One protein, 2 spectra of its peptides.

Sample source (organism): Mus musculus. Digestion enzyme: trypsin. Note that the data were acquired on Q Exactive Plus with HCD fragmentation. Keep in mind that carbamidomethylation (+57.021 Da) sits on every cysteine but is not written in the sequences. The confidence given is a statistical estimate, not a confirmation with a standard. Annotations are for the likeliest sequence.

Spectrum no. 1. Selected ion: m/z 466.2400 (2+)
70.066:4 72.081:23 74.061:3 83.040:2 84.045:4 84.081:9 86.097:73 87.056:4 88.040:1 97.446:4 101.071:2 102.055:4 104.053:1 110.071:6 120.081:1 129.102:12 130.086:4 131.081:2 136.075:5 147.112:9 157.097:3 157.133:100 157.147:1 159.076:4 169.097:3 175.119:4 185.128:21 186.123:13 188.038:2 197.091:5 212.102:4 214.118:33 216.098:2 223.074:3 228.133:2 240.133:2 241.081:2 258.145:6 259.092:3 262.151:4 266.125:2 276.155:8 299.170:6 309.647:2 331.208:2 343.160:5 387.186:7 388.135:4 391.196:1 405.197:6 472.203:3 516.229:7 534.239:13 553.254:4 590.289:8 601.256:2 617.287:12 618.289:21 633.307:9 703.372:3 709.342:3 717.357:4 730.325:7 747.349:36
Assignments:
72.08 → Imm-V
84.05 → Imm-E-H2O
84.08 → Imm-K-NH3
86.10 → Imm-L/I
87.06 → Imm-N
102.06 → Imm-E
129.10 → y1-H2O
130.09 → y1-NH3
147.11 → y1
157.13 → a2
185.13 → b2
186.12 → internal-NV-CO
214.12 → internal-NV
228.13 → internal-IN
241.08 → internal-Q(+0.98)E-H2O
258.15 → y2-H2O
259.09 → internal-Q(+0.98)E
276.16 → y2
299.17 → b3
343.16 → internal-NVQ(+0.98)
387.19 → y3-H2O
388.14 → internal-Q(+0.98)EE
405.20 → y3
472.20 → internal-NVQ(+0.98)E
516.23 → y4-H2O
534.24 → y4
633.31 → y5
730.33 → y6-NH3
747.35 → y6
Putative peptide: AINVQ(+0.98)EEK (very high, 99%)

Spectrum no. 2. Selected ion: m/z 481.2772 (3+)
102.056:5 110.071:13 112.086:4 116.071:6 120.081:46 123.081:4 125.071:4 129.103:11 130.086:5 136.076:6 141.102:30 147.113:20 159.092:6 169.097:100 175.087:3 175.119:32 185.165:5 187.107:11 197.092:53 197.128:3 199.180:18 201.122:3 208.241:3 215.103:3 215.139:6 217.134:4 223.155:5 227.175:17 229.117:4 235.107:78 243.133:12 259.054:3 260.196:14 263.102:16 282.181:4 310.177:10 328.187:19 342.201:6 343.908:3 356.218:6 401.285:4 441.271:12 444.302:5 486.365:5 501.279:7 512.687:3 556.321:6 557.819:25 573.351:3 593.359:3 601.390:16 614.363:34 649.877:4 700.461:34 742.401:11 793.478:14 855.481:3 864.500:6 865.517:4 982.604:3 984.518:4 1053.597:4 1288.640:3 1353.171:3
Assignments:
102.06 → Imm-E
112.09 → Imm-R-NH3
116.07 → a1
159.09 → Imm-W
175.12 → y1
187.11 → a2
197.09 → b2-H2O
215.10 → b2
310.18 → b3-H2O
328.19 → b3
356.22 → internal-LLE
441.27 → b4
444.30 → y3
501.28 → y7 2+
556.32 → y4-NH3
557.82 → y8 2+
573.35 → y4
614.36 → y9 2+
649.88 → y10 2+
742.40 → y5-NH3
855.48 → y6-NH3
984.52 → y7-NH3
Putative peptide: (+42.01)-TALLELWELRR (high, 90%)

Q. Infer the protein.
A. Spectrin alpha chain, non-erythrocytic 1 (Sptan1, P16546).